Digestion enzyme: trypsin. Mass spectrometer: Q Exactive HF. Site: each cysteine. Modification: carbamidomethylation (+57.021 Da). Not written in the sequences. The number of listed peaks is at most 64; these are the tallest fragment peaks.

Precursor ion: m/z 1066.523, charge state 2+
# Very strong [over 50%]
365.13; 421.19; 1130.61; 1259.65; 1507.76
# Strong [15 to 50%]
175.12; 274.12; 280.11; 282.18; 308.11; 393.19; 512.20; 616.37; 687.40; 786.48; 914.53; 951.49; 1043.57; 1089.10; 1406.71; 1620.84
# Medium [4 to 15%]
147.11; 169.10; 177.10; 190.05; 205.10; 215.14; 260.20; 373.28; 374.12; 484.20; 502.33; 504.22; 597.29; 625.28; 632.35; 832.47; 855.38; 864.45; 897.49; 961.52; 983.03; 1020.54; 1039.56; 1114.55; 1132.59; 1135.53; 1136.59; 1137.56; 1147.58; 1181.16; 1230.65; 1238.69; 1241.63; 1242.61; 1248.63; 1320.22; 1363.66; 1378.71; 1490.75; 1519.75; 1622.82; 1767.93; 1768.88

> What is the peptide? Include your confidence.
GFCFITFESEQVANELLK
Assignment confidence: almost certain

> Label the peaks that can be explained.
147.11 [y1+]; 177.10 [a2+]; 205.10 [b2+]; 215.14 [internal IT]; 260.20 [y2+]; 280.11 [internal FC-CO]; 308.11 [internal FC]; 365.13 [b3+]; 373.28 [y3+]; 421.19 [internal CFI]; 484.20 [a4+]; 502.33 [y4+]; 512.20 [b4+]; 597.29 [a5+]; 616.37 [y5+]; 625.28 [b5+]; 687.40 [y6+]; 855.38 [b7-H2O+]; 914.53 [y8+]; 1043.57 [y9+]; 1130.61 [y10+]; 1241.63 [y11-H2O+]; 1242.61 [y11-NH3+]; 1259.65 [y11+]; 1406.71 [y12+]; 1490.75 [y13-NH3+]; 1507.76 [y13+]; 1620.84 [y14+]; 1767.93 [y15+]